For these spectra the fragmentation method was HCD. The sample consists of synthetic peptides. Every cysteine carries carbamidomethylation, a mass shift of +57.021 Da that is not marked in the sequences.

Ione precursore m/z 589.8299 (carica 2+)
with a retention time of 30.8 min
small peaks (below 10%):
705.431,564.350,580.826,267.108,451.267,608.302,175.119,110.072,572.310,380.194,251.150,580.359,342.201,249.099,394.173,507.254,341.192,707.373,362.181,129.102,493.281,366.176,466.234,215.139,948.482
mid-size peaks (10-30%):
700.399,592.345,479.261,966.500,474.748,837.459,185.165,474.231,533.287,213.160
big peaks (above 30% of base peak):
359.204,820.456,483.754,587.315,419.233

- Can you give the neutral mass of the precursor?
  1177.645 Da, the result of (m/z minus 1.00728) times 2.

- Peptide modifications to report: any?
  None to report.

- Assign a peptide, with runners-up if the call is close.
  LVEHLLDPSR (very strong, 99%)

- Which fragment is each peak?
  * 110.072 = H immonium
* 175.119 = y1
* 185.165 = a2
* 213.160 = b2
* 249.099 = internal EH-H2O
* 251.150 = internal HL
* 267.108 = internal EH
* 341.192 = y3-H2O
* 342.201 = b3
* 359.204 = y3
* 362.181 = internal EHL-H2O
* 366.176 = internal VEH
* 380.194 = internal EHL
* 419.233 = y7^2+
* 451.267 = a4
* 474.231 = y4
* 474.748 = y8-H2O^2+
* 479.261 = b4
* 483.754 = y8^2+
* 533.287 = y9^2+
* 564.350 = a5
* 580.826 = p-H2O^2+
* 587.315 = y5
* 592.345 = b5
* 700.399 = y6
* 705.431 = b6
* 820.456 = b7
* 837.459 = y7
* 948.482 = y8-H2O
* 966.500 = y8

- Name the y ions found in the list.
  y1, y3, y4, y5, y6, y7, y8 and y9.

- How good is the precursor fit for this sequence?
  Theoretical m/z 589.8300; mass error -0.2 ppm.